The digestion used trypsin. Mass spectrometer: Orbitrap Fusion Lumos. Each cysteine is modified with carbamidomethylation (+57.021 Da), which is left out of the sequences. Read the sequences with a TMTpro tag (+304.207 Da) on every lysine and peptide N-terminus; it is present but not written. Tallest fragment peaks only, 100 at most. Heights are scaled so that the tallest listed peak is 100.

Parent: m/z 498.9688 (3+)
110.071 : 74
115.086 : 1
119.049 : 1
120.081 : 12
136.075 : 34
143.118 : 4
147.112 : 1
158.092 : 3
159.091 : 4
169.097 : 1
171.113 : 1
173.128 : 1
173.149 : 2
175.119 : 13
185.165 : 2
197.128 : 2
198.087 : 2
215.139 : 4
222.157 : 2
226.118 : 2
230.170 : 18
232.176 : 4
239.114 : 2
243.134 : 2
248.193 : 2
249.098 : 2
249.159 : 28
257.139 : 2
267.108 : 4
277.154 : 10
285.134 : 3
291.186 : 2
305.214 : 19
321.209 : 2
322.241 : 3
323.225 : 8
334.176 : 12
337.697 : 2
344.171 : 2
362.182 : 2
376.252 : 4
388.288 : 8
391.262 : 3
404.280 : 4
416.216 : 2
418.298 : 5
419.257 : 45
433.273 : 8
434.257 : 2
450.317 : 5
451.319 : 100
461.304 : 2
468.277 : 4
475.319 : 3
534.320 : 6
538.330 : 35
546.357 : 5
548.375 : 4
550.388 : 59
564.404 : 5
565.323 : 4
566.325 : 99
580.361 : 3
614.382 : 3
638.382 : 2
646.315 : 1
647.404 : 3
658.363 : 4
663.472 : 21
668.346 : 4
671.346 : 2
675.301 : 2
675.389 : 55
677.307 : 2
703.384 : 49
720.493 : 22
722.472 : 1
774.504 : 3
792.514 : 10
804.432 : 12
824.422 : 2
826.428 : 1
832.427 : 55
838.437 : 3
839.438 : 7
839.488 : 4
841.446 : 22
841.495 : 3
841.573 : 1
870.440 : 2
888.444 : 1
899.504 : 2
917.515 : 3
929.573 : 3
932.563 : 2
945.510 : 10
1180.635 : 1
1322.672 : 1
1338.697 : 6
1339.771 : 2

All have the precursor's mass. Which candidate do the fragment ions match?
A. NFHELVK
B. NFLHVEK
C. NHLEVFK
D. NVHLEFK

Choice A (NFHELVK).

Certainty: 0.99
Ions assigned: 110.071 -> H immonium; 120.081 -> F immonium; 215.139 -> int EL-CO; 239.114 -> int HE-CO; 243.134 -> int EL; 249.098 -> int HE-H2O; 257.139 -> int FH-CO; 267.108 -> int HE; 285.134 -> int FH; 305.214 -> tag ion; 391.262 -> a1; 419.257 -> b1; 451.319 -> y1; 538.330 -> a2; 550.388 -> y2; 566.325 -> b2; 663.472 -> y3; 675.389 -> a3; 703.384 -> b3; 774.504 -> y4-H2O; 792.514 -> y4; 804.432 -> a4; 832.427 -> b4; 917.515 -> a5; 929.573 -> y5; 945.510 -> b5